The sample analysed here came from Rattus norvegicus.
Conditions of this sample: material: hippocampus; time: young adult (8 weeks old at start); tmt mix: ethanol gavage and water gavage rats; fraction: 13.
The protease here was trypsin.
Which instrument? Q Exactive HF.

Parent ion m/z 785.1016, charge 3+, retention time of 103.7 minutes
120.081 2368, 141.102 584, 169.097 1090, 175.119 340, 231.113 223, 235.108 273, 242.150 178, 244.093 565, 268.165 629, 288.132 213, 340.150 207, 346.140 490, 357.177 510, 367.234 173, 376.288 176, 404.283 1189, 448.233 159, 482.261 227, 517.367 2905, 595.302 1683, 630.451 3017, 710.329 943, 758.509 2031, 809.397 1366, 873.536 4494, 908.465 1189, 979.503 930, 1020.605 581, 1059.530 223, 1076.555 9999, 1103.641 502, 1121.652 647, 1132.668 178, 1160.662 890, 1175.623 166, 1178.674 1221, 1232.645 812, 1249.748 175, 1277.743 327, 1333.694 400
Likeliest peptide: [+304.2071]-VILQDFTGVPAVVDFAAMR
Confidence in the match: 0.99
Mods: a TMTpro tag on the N-terminus
Elemental formula: C102[13C]7H174N24[15N]2O29S
Calculated monoisotopic mass: 2352.2836 Da
Precursor error: -0.3 ppm
Share of listed intensity explained: 96%
Bonds covered: 16 of 18
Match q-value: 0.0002
Protein: Cytoplasmic aconitate hydratase (Aco1, Q63270)
Location: 83-101
Observed mass: 2352.283 Da
Order not shown by the fragments: A16-M18
Fragment annotation:
| m/z | ion |
|---|---|
| 175.119 | y1 |
| 448.233 | y4 |
| 595.302 | y5 |
| 710.329 | y6 |
| 809.397 | y7 |
| 908.465 | y8 |
| 979.503 | y9 |
| 1076.555 | y10 |
| 1175.623 | y11 |
| 1232.645 | y12 |
| 1333.694 | y13 |
| 404.283 | b1 |
| 517.367 | b2 |
| 630.451 | b3 |
| 758.509 | b4 |
| 873.536 | b5 |
| 1020.605 | b6 |
| 1121.652 | b7 |
| 1178.674 | b8 |
| 1277.743 | b9 |
| 1059.530 | y10-17 |
| 1103.641 | b7-18 |
| 1160.662 | b8-18 |
| 376.288 | a1 |
| 1249.748 | a9 |
| 141.102 | internal PA-28 |
| 169.097 | internal PA |
| 242.150 | internal LQ |
| 244.093 | internal QD |
| 268.165 | internal VPA |
| 357.177 | internal LQD |
| 367.234 | internal VPAV |
| 482.261 | internal PAVVD |
| 120.081 | Imm-F |